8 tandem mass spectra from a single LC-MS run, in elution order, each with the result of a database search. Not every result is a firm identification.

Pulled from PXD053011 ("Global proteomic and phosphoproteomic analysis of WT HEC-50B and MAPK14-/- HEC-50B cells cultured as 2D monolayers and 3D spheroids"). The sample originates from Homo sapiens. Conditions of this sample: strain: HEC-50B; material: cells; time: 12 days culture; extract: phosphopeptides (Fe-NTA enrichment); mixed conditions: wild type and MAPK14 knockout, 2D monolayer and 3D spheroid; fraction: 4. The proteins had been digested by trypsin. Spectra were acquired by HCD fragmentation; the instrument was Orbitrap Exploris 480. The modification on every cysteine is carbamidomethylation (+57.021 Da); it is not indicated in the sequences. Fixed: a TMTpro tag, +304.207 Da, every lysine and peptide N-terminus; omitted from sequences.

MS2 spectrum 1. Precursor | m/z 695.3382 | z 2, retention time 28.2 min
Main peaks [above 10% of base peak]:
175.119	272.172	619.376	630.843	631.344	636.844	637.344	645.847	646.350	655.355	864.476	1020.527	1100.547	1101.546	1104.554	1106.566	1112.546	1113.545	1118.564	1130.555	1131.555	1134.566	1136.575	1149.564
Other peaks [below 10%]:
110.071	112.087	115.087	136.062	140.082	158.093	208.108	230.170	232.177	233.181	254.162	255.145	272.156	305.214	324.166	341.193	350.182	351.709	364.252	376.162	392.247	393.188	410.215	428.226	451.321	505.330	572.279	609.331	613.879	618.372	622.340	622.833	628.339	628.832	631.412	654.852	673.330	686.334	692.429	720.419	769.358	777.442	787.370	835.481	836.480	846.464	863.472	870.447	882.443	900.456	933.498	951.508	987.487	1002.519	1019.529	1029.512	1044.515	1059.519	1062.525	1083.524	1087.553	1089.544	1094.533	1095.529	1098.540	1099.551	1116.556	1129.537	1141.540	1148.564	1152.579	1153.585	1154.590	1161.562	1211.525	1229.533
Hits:
#1 SLNTGSSS[Phospho]PR, 0.99
Assigned peaks: 112.09 [Imm-R-NH3]; 158.09 [y1-NH3]; 175.12 [y1]; 254.16 [y2-H2O]; 255.15 [y2-NH3]; 272.17 [y2]; 305.21 [whole tag]; 341.19 [y3-H3PO4]; 364.25 [a1]; 392.25 [b1]; 428.23 [y4-H3PO4]; 505.33 [b2]; 572.28 [y6-H3PO4]; 619.38 [b3]; 646.35 [precursor-H3PO4++]; 673.33 [y7-H3PO4]; 686.33 [precursor-H2O++]; 692.43 [a4]; 720.42 [b4]; 777.44 [b5]; 787.37 [y8-H3PO4]; 836.48 [a6]; 846.46 [b6-H2O]; 864.48 [b6]; 900.46 [y9-H3PO4]; 933.50 [b7-H2O]; 951.51 [b7]; 1020.53 [b8-H3PO4]

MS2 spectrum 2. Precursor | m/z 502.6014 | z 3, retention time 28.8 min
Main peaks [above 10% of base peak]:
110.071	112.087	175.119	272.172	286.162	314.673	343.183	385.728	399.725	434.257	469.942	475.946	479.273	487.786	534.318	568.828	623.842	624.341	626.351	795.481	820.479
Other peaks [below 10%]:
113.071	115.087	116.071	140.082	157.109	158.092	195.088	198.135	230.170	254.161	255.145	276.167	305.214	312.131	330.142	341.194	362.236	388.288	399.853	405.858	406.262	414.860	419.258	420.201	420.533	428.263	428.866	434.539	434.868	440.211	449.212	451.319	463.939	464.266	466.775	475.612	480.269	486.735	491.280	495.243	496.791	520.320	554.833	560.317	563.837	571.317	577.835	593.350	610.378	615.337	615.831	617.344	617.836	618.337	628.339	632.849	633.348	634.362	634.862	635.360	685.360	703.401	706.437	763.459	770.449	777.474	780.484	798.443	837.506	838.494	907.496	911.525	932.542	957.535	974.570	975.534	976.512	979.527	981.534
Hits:
#1 EHGGLIRS[Phospho]PR, 0.99
Assigned peaks: 110.07 [Imm-H]; 112.09 [Imm-R-NH3]; 157.11 [y1-H2O]; 158.09 [y1-NH3]; 175.12 [y1]; 195.09 [internal HG]; 254.16 [y2-H2O]; 255.15 [y2-NH3]; 272.17 [y2]; 286.16 [b2++]; 305.21 [whole tag]; 314.67 [b3++]; 341.19 [y3-H3PO4]; 343.18 [b4++]; 362.24 [y6-H3PO4++]; 399.73 [b5++]; 406.26 [a1]; 419.26 [y8-H3PO4++]; 434.26 [b1]; 469.94 [precursor-H3PO4+++]; 487.79 [y9-H3PO4++]; 534.32 [b7++]; 568.83 [b8-H3PO4++]; 571.32 [b2]; 610.38 [y5-H3PO4]; 628.34 [b3]; 685.36 [b4]; 770.45 [a5]; 780.48 [y7-H3PO4]; 798.44 [b5]; 837.51 [y8-H3PO4]; 911.53 [b6]; 974.57 [y9-H3PO4]

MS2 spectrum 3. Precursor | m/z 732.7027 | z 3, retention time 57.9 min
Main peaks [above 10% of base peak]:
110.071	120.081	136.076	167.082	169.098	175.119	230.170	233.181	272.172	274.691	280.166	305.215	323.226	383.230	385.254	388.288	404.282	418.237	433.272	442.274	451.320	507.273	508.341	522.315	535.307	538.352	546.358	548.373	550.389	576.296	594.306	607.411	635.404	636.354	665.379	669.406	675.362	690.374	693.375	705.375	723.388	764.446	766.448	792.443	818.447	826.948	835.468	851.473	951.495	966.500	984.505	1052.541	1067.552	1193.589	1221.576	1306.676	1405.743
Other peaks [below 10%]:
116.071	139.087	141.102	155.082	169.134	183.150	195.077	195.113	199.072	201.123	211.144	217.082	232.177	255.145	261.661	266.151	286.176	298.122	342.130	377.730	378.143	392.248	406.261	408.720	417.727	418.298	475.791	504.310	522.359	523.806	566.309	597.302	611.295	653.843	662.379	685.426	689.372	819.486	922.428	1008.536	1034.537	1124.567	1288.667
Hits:
#1 SDSVVLS[Phospho]GTDSELHIPR, 0.98
Assigned peaks: 110.07 [Imm-H]; 175.12 [y1]; 255.15 [y2-NH3]; 261.66 [y4++]; 272.17 [y2]; 286.18 [internal SVV]; 305.22 [whole tag]; 385.25 [y3]; 392.25 [b1]; 417.73 [y7-NH3++]; 507.27 [b2]; 522.32 [y4]; 566.31 [a3]; 576.30 [b3-H2O]; 594.31 [b3]; 597.30 [y11-H3PO4++]; 635.40 [y5]; 653.84 [y12-H3PO4++]; 665.38 [a4]; 675.36 [b4-H2O]; 693.38 [b4]; 764.45 [y6]; 792.44 [b5]; 851.47 [y7]; 966.50 [y8]; 1067.55 [y9]; 1124.57 [y10]; 1193.59 [y11-H3PO4]; 1306.68 [y12-H3PO4]; 1405.74 [y13-H3PO4]

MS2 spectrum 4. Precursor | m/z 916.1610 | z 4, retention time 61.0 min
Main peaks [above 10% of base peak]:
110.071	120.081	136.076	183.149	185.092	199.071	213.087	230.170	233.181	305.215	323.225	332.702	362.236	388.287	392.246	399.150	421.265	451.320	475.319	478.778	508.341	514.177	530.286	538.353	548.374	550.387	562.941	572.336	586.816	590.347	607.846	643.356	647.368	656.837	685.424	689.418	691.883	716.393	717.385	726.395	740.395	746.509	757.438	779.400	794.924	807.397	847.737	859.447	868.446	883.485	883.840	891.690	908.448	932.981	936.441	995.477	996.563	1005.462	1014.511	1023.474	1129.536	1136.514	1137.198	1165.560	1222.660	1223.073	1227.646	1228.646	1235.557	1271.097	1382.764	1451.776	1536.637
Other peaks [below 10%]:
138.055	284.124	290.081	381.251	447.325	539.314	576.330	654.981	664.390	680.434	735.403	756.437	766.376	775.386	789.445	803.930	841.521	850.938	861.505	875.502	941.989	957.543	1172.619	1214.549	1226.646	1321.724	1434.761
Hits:
#1 GLN[Deamidated]GCESPDADDY[Phospho]FEHSPLSEDRFSK, 0.90
Assigned peaks: 110.07 [Imm-H]; 120.08 [Imm-F]; 136.08 [Imm-Y]; 185.09 [internal SP]; 213.09 [internal PD]; 284.12 [internal PDA]; 290.08 [internal CE]; 305.22 [whole tag]; 362.24 [b1]; 399.15 [internal PDAD]; 421.27 [y4++]; 447.33 [a2]; 451.32 [y1]; 475.32 [b2]; 478.78 [y5++]; 514.18 [internal PDADD]; 538.35 [y2]; 572.34 [b3-H2O]; 586.82 [y7++]; 590.35 [b3]; 643.36 [y8++]; 647.37 [b4]; 685.42 [y3]; 691.88 [y9++]; 726.40 [y10-H2O++]; 735.40 [y10++]; 779.40 [a5]; 794.92 [y11-H2O++]; 803.93 [y11++]; 807.40 [b5]; 841.52 [y4]; 859.45 [y12-H2O++]; 868.45 [y12++]; 908.45 [a6]; 932.98 [y13-H2O++]; 936.44 [b6]; 941.99 [y13++]; 995.48 [a7]; 1005.46 [b7-H2O]; 1023.47 [b7]; 1172.62 [y7]; 1235.56 [b9]; 1382.76 [y9]; 1451.78 [y10-H2O]; 1536.64 [b12]

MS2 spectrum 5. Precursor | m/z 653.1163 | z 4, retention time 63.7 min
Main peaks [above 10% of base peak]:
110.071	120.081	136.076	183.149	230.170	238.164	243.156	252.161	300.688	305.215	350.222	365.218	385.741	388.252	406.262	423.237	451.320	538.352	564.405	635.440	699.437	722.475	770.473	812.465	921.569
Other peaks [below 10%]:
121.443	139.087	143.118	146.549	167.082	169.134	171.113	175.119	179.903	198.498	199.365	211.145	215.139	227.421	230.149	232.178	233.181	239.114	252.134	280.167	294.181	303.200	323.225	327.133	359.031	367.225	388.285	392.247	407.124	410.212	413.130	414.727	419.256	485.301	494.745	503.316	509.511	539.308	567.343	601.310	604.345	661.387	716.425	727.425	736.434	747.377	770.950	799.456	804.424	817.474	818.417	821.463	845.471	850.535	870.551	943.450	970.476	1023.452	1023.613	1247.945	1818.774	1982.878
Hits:
#1 TPPVAVTS[Phospho]PITHTAQSALK isolated at M+2, 0.75
#2 TPPVAVT[Phospho]SPITHTAQSALK isolated at M+2, 0.10
#3 TPPVAVTSPIT[Phospho]HTAQSALK isolated at M+2, 0.10
Same sequence; the site is what is uncertain.
Assigned peaks (best match): 110.07 [Imm-H]; 143.12 [internal VA-CO]; 171.11 [internal VA]; 183.15 [internal PI-CO]; 211.15 [internal PI]; 215.14 [internal IT]; 239.11 [internal TH]; 294.18 [internal PPV]; 305.22 [whole tag]; 365.22 [internal PPVA]; 406.26 [b1]; 451.32 [y1]; 485.30 [b2-H2O]; 503.32 [b2]; 564.41 [y2]; 635.44 [y3]; 699.44 [b4]; 722.48 [y4]; 727.43 [y11-NH3++]; 770.47 [b5]; 850.54 [y5]; 921.57 [y6]

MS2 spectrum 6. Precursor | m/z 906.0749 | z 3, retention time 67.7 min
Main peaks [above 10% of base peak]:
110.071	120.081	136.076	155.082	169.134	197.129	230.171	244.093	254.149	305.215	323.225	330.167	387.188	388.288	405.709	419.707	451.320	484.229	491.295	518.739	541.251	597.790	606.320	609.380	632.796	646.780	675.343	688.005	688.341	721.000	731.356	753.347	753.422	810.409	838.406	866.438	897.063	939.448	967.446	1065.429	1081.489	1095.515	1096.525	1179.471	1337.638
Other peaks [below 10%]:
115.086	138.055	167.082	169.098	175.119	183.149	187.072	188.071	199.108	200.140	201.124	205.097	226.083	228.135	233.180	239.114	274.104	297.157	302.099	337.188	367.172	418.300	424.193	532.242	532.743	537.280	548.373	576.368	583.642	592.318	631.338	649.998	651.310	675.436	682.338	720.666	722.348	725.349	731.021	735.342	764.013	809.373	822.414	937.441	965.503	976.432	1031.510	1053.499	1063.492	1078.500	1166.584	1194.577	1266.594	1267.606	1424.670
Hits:
#1 WDS[Phospho]YENLSADGEVLHTQGPVD, 0.99
Assigned peaks: 110.07 [Imm-H]; 136.08 [Imm-Y]; 244.09 [internal ADG]; 254.15 [internal GPV]; 274.10 [internal SAD]; 302.10 [internal DGE]; 305.22 [whole tag]; 330.17 [y3]; 367.17 [internal HTQ]; 387.19 [y4]; 424.19 [internal HTQG]; 491.30 [b1]; 606.32 [b2]; 675.34 [b3-H3PO4]; 735.34 [y7-H2O]; 753.35 [y7]; 838.41 [b4-H3PO4]; 866.44 [y8]; 965.50 [y9]; 967.45 [b5-H3PO4]; 1065.43 [b5]; 1081.49 [b6-H3PO4]; 1179.47 [b6]; 1194.58 [b7-H3PO4]; 1266.59 [y12]; 1267.61 [y12 M+1]; 1337.64 [y13]; 1424.67 [y14]

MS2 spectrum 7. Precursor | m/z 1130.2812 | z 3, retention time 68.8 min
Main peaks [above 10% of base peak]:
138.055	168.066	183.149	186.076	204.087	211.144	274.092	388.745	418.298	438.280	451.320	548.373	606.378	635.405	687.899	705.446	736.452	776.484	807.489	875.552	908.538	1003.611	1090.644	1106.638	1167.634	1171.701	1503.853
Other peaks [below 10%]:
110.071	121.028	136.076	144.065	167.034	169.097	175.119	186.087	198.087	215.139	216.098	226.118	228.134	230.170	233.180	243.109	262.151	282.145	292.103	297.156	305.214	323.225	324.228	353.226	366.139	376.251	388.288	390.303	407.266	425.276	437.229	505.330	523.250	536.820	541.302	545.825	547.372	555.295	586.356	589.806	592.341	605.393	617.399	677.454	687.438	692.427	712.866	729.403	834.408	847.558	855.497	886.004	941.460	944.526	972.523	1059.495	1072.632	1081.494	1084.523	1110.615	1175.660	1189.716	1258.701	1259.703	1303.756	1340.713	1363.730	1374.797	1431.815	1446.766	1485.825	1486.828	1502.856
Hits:
#1 ISTVAVQSVNAGAPLITSTS[Phospho]PTTATSPK isolated at M+1, 0.90
Assigned peaks: 169.10 [internal AP]; 183.15 [internal PL-CO]; 186.09 [internal NA]; 198.09 [internal QS-H2O]; 211.14 [internal PL]; 215.14 [internal IT]; 216.10 [internal QS]; 226.12 [internal GAP]; 228.13 [internal VQ]; 243.11 [internal NAG]; 297.16 [internal AGAP]; 305.21 [whole tag]; 324.23 [internal PLI]; 390.30 [a1]; 418.30 [b1]; 425.28 [internal PLIT]; 451.32 [y1]; 505.33 [b2]; 548.37 [y2]; 606.38 [b3]; 617.40 [y3-H2O]; 635.41 [y3]; 677.45 [a4]; 687.44 [b4-H2O]; 705.45 [b4]; 736.45 [y4]; 776.48 [b5]; 807.49 [y5]; 847.56 [a6]; 875.55 [b6]; 908.54 [y6]; 1003.61 [b7]; 1072.63 [b8-H2O]; 1090.64 [b8]; 1106.64 [y8]; 1171.70 [b9-H2O]; 1175.66 [y9-H3PO4]; 1189.72 [b9]; 1303.76 [b10]; 1363.73 [y11-H3PO4]; 1374.80 [b11]; 1431.82 [b12]; 1485.83 [b13-NH3]; 1486.83 [b13-NH3 M+1]; 1502.86 [b13]; 1503.85 [b13 M+1]

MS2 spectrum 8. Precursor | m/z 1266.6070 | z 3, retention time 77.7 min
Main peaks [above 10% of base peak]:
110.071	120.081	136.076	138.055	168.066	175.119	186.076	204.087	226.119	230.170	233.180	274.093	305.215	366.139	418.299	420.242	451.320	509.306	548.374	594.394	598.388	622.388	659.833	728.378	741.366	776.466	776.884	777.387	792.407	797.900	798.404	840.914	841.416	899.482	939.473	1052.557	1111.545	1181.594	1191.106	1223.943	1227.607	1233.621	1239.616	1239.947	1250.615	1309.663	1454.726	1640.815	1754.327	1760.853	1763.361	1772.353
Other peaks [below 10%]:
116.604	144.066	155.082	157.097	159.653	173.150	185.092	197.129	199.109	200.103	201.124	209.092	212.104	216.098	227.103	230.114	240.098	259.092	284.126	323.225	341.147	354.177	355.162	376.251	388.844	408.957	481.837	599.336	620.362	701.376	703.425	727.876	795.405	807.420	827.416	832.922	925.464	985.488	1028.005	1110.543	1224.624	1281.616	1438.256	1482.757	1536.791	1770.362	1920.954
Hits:
#1 DSLGDFIEHYAQLGPS[Phospho]SPEQLAAGAEEGGGPRR isolated at M+2, 0.65
#2 DSLGDFIEHYAQLGPSS[Phospho]PEQLAAGAEEGGGPRR isolated at M+2, 0.35
Same sequence; the site is what is uncertain.
Assigned peaks (best match): 110.07 [Imm-H]; 120.08 [Imm-F]; 136.08 [Imm-Y]; 175.12 [y1]; 200.10 [internal AAG]; 212.10 [internal GGP]; 305.22 [whole tag]; 355.16 [internal PEQ]; 420.24 [b1]; 599.34 [y6]; 620.36 [b3]; 659.83 [b9++]; 728.38 [y7]; 741.37 [b10++]; 776.88 [b11++]; 777.39 [b11++ M+1]; 792.41 [b5]; 797.90 [y16++]; 798.40 [y16++ M+1]; 840.91 [b12++]; 841.42 [y17++]; 939.47 [b6]; 985.49 [y10]; 1052.56 [b7]; 1181.59 [b8]